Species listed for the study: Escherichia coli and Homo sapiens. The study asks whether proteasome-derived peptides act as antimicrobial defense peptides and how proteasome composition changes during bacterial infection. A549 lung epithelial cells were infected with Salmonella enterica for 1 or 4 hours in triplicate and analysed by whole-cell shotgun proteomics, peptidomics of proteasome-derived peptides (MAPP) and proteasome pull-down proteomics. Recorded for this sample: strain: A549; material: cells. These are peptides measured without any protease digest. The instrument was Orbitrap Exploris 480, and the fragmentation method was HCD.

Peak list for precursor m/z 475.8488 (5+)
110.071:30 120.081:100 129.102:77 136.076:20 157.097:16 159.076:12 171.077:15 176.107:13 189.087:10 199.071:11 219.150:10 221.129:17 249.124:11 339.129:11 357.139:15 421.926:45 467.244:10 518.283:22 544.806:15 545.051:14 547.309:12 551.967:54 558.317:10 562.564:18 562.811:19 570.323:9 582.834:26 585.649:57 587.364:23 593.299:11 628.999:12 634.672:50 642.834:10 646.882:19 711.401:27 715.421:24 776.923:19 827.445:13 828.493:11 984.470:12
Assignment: ESTGVFTTMEKAGAHLQGGAKRV
Est. probability: 0.99
Modifications: none; Precursor mass error: +0.5 ppm; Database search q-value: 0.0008; Protein: Glyceraldehyde-3-phosphate dehydrogenase (GAPDH, P04406); Position in protein: 97-119; Precursor neutral mass: 2374.208 Da
Ions assigned: 110.071: immonium H, 120.081: immonium F, 129.102: int GV-CO, 157.097: int GV, 159.076: int TG, 189.087: a2, 199.071: b2-H2O, 221.129: int FT-CO, 249.124: int FT, 357.139: b4-H2O, 518.283: y15^3, 547.309: y11^2, 551.967: y16^3, 582.834: y12^2, 585.649: y17^3, 587.364: y6, 634.672: y18^3, 646.882: y13^2, 711.401: y14^2, 715.421: y7, 776.923: y15^2, 827.445: y16^2